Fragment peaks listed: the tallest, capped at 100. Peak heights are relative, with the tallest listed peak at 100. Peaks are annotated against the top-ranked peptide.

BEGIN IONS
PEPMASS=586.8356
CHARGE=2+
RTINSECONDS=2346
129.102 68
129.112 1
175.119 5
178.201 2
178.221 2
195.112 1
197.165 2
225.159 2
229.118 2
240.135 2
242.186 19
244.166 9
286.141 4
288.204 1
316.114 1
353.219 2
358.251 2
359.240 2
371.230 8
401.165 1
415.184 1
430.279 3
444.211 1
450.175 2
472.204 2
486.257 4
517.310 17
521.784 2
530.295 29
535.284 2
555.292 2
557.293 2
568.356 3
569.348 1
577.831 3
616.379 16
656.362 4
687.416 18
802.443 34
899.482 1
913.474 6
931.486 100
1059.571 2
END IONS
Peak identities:
| m/z | ion |
|---|---|
| 931.486 | y9 |
| 802.443 | y8 |
| 530.295 | y10++ |
| 242.186 | b2 |
| 687.416 | y7 |
| 517.310 | y5 |
| 616.379 | y6 |
| 371.230 | b3 |
| 913.474 | y9-H2O |
| 175.119 | y1 |
| 286.141 | internal DAV |
| 486.257 | b4 |
| 656.362 | b6 |
| 430.279 | y4 |
| 577.831 | precursor-H2O++ |
| 225.159 | b2-NH3 |
| 521.784 | y10-NH3++ |
| 353.219 | b3-H2O |
| 557.293 | b5 |
| 1059.571 | y10 |
| 359.240 | y3 |
| 288.204 | y2 |
| 444.211 | internal KEDA |
| 129.112 | R immonium |
| 415.184 | internal EDAV |
| 316.114 | internal EDA |
Possible peptides:
#1 LKEDAVSAALR [0.99]
Theoretical neutral mass: 1171.6561 Da
Precursor mass error: +0.5 ppm
Share of listed intensity explained: 74%
Observed mass: 1171.657 Da
Residues whose order the peaks leave open: none

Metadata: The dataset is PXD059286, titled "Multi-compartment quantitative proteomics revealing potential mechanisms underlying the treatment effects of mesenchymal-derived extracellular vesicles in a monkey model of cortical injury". Sample origin: Macaca mulatta. Recorded for this sample: material: depleted plasma; health: cortical injury of primary motor cortex; time: 14 days after injury (before second infusion). Enzymatic digestion was performed using trypsin. Instrument: Orbitrap Fusion Lumos; fragmentation: HCD.